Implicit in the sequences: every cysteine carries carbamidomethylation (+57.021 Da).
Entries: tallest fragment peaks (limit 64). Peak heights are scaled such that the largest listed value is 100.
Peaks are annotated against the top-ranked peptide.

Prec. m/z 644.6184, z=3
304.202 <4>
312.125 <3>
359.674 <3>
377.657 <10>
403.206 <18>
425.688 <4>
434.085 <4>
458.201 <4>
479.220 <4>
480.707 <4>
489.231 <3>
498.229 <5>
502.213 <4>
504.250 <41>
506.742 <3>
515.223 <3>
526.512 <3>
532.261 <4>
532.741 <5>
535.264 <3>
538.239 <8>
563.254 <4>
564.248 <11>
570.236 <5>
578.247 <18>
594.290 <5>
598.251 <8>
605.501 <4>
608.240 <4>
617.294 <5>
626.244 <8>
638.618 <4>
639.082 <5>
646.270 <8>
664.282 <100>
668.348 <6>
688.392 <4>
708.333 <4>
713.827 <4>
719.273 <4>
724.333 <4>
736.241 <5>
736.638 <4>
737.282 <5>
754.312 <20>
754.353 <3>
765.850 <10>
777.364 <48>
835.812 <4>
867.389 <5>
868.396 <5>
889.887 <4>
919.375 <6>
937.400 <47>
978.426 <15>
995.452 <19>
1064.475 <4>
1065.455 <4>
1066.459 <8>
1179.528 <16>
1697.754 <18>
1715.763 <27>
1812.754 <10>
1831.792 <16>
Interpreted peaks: y4 = 403.21; y5 +T = 504.25; y6 +C = 664.28; y7 +L = 777.36; y8 +C = 937.40; y9 +Q = 1065.46; y13++ = 765.85; y15 +AN = 1715.76; b6 = 626.24; b7 +Q = 754.31; b7++ = 377.66; b8 +L = 867.39; b9 +Q = 995.45; b9++ = 498.23; b10++ +C = 578.25; y6-H2O = 646.27; y8-H2O = 919.38; y12-NH3++ = 713.83; y15-H2O = 1697.75; y16-H2O = 1812.75; b6-H2O = 608.24; b7-NH3 = 737.28; b8-NH3++ = 425.69; b9-NH3 = 978.43; b9-H2O++ = 489.23; prec-H2O+++ = 638.62; b8 iso1 = 868.40
Suggested sequence: TDANSHQLQCLCTGNGR
Conf.: very high
Formula: C74H122N28O29S2; Calculated mass: 1930.8374 Da; Matched intensity: 71%; Cleavages seen: 10 of 16; From protein: Fibronectin (FN1, A0A674EFQ1); Protein positions: 247-263; Precursor neutral mass: 1930.833 Da; Order taken from the database: T1-D2, A3-N4, S5-H6, G14-R17

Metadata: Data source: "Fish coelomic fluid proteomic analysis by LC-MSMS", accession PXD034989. The digestion used trypsin. Mass spectrometer: timsTOF Pro.